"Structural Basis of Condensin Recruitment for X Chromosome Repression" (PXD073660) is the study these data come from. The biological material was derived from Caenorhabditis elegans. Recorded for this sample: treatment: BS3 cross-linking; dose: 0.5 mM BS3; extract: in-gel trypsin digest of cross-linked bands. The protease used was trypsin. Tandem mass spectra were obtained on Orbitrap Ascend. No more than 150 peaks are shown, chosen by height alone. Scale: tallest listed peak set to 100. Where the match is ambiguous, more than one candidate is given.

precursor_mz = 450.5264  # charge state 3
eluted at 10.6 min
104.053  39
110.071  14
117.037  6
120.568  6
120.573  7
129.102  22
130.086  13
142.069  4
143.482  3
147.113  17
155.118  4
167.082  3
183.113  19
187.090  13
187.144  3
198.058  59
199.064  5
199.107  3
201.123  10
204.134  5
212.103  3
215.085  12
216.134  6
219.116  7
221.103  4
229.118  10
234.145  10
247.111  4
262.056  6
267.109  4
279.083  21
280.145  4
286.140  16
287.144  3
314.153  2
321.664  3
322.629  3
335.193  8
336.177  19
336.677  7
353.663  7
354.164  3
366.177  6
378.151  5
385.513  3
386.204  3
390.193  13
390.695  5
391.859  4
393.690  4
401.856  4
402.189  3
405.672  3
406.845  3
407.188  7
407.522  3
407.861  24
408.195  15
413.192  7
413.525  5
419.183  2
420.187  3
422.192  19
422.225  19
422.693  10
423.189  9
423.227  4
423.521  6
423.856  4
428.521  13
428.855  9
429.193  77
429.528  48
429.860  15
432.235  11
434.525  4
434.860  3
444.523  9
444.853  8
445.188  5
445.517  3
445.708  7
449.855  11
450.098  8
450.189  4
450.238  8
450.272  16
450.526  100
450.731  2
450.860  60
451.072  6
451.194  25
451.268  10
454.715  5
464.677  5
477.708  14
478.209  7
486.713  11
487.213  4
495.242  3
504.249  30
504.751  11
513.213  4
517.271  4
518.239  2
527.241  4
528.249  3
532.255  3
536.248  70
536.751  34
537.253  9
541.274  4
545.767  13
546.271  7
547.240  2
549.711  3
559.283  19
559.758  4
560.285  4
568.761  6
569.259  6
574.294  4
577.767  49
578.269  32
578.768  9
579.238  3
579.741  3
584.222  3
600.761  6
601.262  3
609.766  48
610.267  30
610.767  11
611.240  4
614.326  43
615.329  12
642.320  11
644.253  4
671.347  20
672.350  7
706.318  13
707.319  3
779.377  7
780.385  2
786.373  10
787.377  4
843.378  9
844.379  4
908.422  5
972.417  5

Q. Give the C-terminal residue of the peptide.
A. Lysine, written K.

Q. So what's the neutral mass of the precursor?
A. The calculation (m/z − 1.00728) × 3 returns 1348.557 Da.

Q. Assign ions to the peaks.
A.
ion	m/z
y1	147.113
y2	234.145
y3	335.193
y4	422.225
y5	559.283
y5++	280.145
y6	706.318
y6++	353.663
y7	843.378
y7++	422.192
y8	972.417
y8++	486.713
y9++	536.248
y10++	609.766
y10+++	406.845
b2	279.083
b3	378.151
b5	644.253
b5++	322.629
b7++	464.677
y1-H2O	129.102
y1-NH3	130.086
y2-H2O	216.134
y5-H2O	541.274
y6-CH4SO	642.320
y6-CH4SO++	321.664
y7-CH4SO	779.377
y7-CH4SO++	390.193
y8-CH4SO	908.422
y8-CH4SO++	454.715
y8-H2O++	477.708
y9-CH4SO++	504.249
y9-H2O++	527.241
y10-CH4SO++	577.767
y10-H2O++	600.761
b2-CH4SO	215.085
b3-CH4SO	314.153
b9-H2O++	549.711
parent-CH4SO+++	429.193
parent-H2O+++	444.523
parent+++	450.526
int VEH	366.177
int M(+15.99)VEH	513.213
immonium M	104.053
immonium H	110.071
y6++ isotope	354.164
y7-CH4SO++ isotope	390.695
y7++ isotope	422.693
y4 isotope	423.227
parent-CH4SO+++ isotope	429.528
parent-CH4SO+++ 2nd isotope	429.860
parent+++ isotope	450.860
parent+++ 2nd isotope	451.194
y8-H2O++ isotope	478.209
y8++ isotope	487.213
y9-CH4SO++ isotope	504.751
y9++ isotope	536.751
y9++ 2nd isotope	537.253
y5 isotope	560.285
y10-CH4SO++ isotope	578.269
y10-CH4SO++ 2nd isotope	578.768
y10-H2O++ isotope	601.262
y10++ isotope	610.267
y10++ 2nd isotope	610.767
y6 isotope	707.319
y7-CH4SO isotope	780.385
y7 isotope	844.379

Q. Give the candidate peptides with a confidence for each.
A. MM(+15.99)VEHM(+15.99)HSTSK, probability 95% or M(+15.99)MVEHM(+15.99)HSTSK, probability 5%
Same sequence; the site is what is uncertain.